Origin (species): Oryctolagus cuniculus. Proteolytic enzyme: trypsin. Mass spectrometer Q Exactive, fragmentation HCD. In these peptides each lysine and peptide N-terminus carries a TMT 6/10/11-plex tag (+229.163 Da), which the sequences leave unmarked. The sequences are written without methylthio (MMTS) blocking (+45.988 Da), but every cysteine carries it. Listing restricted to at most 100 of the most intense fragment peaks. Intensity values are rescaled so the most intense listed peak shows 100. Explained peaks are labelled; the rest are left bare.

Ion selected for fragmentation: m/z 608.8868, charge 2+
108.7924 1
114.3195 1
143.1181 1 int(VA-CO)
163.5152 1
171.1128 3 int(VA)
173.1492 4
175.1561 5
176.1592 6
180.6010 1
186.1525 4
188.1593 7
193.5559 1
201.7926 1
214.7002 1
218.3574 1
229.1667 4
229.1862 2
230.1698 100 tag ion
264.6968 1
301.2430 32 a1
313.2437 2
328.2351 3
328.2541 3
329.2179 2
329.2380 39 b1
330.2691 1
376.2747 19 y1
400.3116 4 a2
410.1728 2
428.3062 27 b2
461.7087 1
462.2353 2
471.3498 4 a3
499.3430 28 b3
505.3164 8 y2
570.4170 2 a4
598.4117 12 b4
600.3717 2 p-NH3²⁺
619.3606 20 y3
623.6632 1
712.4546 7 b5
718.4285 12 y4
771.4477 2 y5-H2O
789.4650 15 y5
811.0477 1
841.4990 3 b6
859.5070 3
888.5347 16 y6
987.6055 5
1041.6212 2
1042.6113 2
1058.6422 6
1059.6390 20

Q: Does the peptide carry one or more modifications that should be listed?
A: No reportable modification.

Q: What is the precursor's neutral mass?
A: Mass (neutral) 1215.759 Da, computed as (m/z − 1.00728) × 2.

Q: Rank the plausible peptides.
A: VVAVNEK
Match confidence: 99%

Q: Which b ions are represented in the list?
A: b1, b2, b3, b4, b5 and b6.

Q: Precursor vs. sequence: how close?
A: Theory gives m/z 608.8869; the error is then -0.2 ppm.